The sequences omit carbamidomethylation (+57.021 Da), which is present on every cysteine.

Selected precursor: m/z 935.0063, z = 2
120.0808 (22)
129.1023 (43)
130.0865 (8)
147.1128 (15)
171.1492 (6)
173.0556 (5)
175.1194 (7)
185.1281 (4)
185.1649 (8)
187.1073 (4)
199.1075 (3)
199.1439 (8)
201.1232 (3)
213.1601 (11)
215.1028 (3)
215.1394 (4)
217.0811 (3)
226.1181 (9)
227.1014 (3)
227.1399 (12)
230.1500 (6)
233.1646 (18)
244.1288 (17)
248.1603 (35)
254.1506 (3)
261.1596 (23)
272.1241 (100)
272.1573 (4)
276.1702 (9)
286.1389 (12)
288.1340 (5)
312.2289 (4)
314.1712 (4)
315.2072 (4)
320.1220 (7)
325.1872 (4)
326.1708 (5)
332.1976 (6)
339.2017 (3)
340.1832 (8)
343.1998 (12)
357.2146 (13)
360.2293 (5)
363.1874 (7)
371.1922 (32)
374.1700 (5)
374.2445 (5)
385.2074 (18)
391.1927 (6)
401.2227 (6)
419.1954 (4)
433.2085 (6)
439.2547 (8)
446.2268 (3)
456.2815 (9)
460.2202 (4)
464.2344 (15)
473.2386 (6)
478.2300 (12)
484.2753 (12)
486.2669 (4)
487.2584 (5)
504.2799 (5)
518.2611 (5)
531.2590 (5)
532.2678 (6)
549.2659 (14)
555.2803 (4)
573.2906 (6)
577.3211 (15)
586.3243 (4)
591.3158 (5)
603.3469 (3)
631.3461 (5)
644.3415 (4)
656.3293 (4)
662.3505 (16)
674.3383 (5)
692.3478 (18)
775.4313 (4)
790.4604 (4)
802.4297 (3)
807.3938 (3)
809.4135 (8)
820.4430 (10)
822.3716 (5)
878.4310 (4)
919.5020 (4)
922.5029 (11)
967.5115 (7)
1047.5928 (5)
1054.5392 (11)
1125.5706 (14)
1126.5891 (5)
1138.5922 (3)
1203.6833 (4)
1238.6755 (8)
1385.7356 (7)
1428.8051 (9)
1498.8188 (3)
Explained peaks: 147.1128: y1 +K, 248.1603: y2 +T, 363.1874: y3 +D, 464.2344: y4 +T, 577.3211: y5 +I, 692.3478: y6 +D, 820.4430: y7 +K, 967.5115: y8 +F, 1054.5392: y9 +S, 1125.5706: y10 +A, 1238.6755: y11 +L, 1385.7356: y12 +F, 1498.8188: y13 +L, 173.0556: b2 +GD, 272.1241: b3 +V, 371.1922: b4 +V, 484.2753: b5 +L, 631.3461: b6 +F, 129.1023: y1-H2O, 130.0865: y1-NH3, 230.1500: y2-H2O, 446.2268: y4-H2O, 674.3383: y6-H2O, 802.4297: y7-H2O, 244.1288: a3, 343.1998: a4, 456.2815: a5, 603.3469: a6, 171.1492: int(VV-CO), 185.1281: int(LA), 185.1649: int(VL-CO), 187.1073: int(DV-CO), 199.1439: int(VV), 213.1601: int(VL), 215.1028: int(DV), 215.1394: int(IT), 217.0811: int(TD), 233.1646: int(LF-CO), 261.1596: int(LF), 276.1702: int(FK), 312.2289: int(VVL), 314.1712: int(DVV), 332.1976: int(FLA), 357.2146: int(KDI), 360.2293: int(VLF), 374.2445: int(LFL), 478.2300: int(SFKD), 504.2799: int(FKDI), 120.0808: immonium F
Best candidate: GDVVLFLASFKDITDTK [0.99]
PTMs: none
Cleavages seen: 15 of 16
Stretches of unproven order: G1-D2

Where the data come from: Sample details: run type: standard. The fragmentation method was HCD. Sample: chemically synthesised peptides.